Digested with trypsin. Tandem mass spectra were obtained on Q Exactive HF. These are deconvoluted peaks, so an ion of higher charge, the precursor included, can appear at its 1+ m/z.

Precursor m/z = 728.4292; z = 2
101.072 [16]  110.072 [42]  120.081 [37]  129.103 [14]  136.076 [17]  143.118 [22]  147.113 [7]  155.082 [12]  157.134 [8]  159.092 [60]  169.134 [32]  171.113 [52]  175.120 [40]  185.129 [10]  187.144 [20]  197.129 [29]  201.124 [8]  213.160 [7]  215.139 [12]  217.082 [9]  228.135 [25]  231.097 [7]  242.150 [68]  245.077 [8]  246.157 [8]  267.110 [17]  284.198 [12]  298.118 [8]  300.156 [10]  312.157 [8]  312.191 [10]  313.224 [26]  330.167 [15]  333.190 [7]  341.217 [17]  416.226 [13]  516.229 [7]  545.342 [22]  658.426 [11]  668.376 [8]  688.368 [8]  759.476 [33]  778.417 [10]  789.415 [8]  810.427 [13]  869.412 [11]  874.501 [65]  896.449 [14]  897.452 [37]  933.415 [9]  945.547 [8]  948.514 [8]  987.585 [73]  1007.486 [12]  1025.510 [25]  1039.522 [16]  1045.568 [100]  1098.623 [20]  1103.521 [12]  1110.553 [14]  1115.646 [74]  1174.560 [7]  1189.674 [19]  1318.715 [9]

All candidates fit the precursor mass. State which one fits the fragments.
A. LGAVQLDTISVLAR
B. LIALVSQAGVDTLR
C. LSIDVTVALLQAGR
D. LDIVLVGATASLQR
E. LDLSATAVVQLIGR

A
How many b and y ions match? 11 for A, 2 for B, 2 for C, 1 for D and 1 for E.

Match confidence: 0.99
Peaks accounted for:
175.120 y1
246.157 y2
545.342 y5
658.426 y6
759.476 y7
874.501 y8
987.585 y9
1115.646 y10
171.113 b2
242.150 b3
341.217 b4
1098.623 y10-NH3
143.118 a2
313.224 a4
228.135 internal GAV
284.198 internal VLA
312.157 internal LDT-H2O
330.167 internal LDT
101.072 immonium Q